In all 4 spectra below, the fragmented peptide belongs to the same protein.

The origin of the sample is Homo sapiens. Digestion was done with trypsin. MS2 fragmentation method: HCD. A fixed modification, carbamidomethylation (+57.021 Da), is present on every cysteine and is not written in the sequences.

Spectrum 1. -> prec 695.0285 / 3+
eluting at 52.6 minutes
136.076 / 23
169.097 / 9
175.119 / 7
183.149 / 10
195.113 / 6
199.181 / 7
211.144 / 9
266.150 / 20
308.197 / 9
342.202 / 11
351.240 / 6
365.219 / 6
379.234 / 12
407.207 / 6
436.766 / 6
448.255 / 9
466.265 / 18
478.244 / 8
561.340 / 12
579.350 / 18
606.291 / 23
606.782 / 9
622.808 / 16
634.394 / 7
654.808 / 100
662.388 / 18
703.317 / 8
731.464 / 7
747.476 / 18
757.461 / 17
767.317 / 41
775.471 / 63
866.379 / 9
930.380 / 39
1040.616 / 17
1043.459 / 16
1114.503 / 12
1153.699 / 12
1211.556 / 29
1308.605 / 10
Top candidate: LPPLGTPVPPALYCQ[Deamidated]ATMR
Estimated confidence: 98%
Lower-ranked matches: none found
Peaks accounted for:
175.119	y1
407.207	y3
478.244	y4
767.317	y6
930.380	y7
1043.459	y8
1114.503	y9
1211.556	y10
1308.605	y11
654.808	y11^2
211.144	b2
308.197	b3
579.350	b6
775.471	b8
1040.616	b11
1153.699	b12
561.340	b6-H2O
757.461	b8-H2O
183.149	a2
747.476	a8
169.097	PA internal
195.113	PP internal
266.150	PPA internal
365.219	PPLG internal
379.234	PPAL internal
466.265	PPLGT internal
136.076	immonium Y

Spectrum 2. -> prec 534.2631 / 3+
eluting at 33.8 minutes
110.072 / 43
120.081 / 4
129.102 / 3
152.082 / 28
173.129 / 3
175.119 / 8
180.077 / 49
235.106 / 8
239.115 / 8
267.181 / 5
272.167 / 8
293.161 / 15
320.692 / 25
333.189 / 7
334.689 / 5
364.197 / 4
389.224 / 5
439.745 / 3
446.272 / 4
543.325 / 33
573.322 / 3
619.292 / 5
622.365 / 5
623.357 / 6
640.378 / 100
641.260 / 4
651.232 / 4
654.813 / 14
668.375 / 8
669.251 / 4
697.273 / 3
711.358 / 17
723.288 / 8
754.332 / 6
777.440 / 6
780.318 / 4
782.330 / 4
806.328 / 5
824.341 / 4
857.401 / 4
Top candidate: [Acetyl]-HLAEDDTHPPASLR
Estimated confidence: 99%
Lower-ranked matches: none found
Peaks accounted for:
175.119	y1
446.272	y4
543.325	y5
272.167	y5^2
640.378	y6
320.692	y6^2
777.440	y7
389.224	y7^2
439.745	y8^2
619.292	y11^2
654.813	y12^2
711.358	y13^2
180.077	b1
293.161	b2
364.197	b3
723.288	b6
824.341	b7
622.365	y6-H2O
623.357	y6-NH3
806.328	b7-H2O
152.082	a1
239.115	TH internal
110.072	immonium H

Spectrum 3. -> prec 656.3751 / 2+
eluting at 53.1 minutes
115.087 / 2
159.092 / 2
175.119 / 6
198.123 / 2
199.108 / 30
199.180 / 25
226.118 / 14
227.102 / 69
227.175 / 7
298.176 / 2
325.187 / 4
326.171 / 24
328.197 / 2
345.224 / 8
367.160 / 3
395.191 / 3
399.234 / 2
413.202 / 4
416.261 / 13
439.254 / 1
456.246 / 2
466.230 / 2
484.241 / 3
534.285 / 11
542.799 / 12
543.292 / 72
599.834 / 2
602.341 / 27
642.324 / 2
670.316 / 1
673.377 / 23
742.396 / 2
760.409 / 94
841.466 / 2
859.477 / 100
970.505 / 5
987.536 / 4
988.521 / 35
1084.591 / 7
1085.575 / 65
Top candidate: LLPQ[Deamidated]VSAWAGLR
Estimated confidence: 99%
Lower-ranked matches: none found
Peaks accounted for:
175.119	y1
345.224	y3
416.261	y4
602.341	y5
673.377	y6
760.409	y7
859.477	y8
988.521	y9
1085.575	y10
543.292	y10^2
599.834	y11^2
227.175	b2
328.197	y3-NH3
399.234	y4-NH3
742.396	y7-H2O
841.466	y8-H2O
970.505	y9-H2O
534.285	y10-H2O^2
199.180	a2
199.108	PQ[Deamidated]-CO internal
227.102	PQ[Deamidated] internal
326.171	PQ[Deamidated]V internal
413.202	PQ[Deamidated]VS internal
439.254	LPQ[Deamidated]V internal
484.241	PQ[Deamidated]VSA internal
670.316	PQ[Deamidated]VSAW internal
159.092	immonium W

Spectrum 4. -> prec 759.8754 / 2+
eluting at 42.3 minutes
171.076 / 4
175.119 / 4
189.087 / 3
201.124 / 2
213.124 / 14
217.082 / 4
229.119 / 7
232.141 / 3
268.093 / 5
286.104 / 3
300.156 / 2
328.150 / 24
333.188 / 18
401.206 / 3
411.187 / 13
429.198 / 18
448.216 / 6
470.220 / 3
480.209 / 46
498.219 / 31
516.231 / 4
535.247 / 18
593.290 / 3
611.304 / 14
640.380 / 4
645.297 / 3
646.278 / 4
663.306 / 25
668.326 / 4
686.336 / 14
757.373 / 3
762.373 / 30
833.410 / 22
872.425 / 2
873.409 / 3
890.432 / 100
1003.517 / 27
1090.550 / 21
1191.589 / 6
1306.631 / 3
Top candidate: [Acetyl]-GLDTSLGAVQSDTGR
Estimated confidence: 99%
Lower-ranked matches: none found
Peaks accounted for:
175.119	y1
232.141	y2
333.188	y3
448.216	y4
535.247	y5
663.306	y6
762.373	y7
833.410	y8
890.432	y9
1003.517	y10
1090.550	y11
1191.589	y12
1306.631	y13
213.124	b2
328.150	b3
429.198	b4
516.231	b5
686.336	b7
757.373	b8
645.297	y6-H2O
646.278	y6-NH3
872.425	y9-H2O
873.409	y9-NH3
411.187	b4-H2O
498.219	b5-H2O
611.304	b6-H2O
668.326	b7-H2O
300.156	a3
401.206	a4
171.076	TS-H2O internal
189.087	TS internal
201.124	SL internal
217.082	DT internal
229.119	LD internal

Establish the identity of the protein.
Mucosal addressin cell adhesion molecule 1 (MADCAM1, Q13477).

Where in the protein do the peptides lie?
GLDTSLGAVQSDTGR (62-76), LPPLGTPVPPALYCQATMR (191-209), HLAEDDTHPPASLR (347-360), LLPQVSAWAGLR (361-372).

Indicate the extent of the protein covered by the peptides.
60 out of 382 residues (16%).